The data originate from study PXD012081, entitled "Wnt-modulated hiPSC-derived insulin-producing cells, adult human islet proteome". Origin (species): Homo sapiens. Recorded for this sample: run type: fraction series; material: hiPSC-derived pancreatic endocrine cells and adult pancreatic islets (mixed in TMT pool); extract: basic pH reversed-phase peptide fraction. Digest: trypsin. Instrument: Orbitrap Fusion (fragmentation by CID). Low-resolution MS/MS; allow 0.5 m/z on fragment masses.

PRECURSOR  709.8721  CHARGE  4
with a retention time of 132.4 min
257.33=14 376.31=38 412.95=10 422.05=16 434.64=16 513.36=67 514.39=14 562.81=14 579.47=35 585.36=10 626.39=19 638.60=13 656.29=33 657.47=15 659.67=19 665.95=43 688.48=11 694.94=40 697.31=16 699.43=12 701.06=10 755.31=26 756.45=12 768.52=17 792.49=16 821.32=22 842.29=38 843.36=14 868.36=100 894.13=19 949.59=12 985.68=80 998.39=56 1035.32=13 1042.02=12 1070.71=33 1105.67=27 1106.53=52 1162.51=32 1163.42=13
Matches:
1. [+229.1629]-GGPGSAVSPYPTFNPSSDVAALHK[+229.1629] and a sodium ion in place of a proton (+21.982 Da), position not fixed by the fragments | good, 90%
Protein match: Annexin A1 (ANXA1, P04083); Taxon: Homo sapiens; Neutral mass: 2835.459 Da
Explained peaks:
y1	376.31
y2	513.36
y2^2+	257.33
y3	626.39
y4	697.31
y5	768.52
y10^2+	638.60
y14^2+	868.36
y15^2+	949.59
y16^2+	998.39
y16^3+	665.95
y17^2+	1042.02
y17^3+	694.94
b5	585.36
b6	656.29
b7	755.31
b8	842.29
b18^2+	985.68
b19^2+	1035.32
b20^2+	1070.71
b21^2+	1106.53
b22^2+	1162.51
y2 iso1	514.39
b6 iso1	657.47
b7 iso1	756.45
b8 iso1	843.36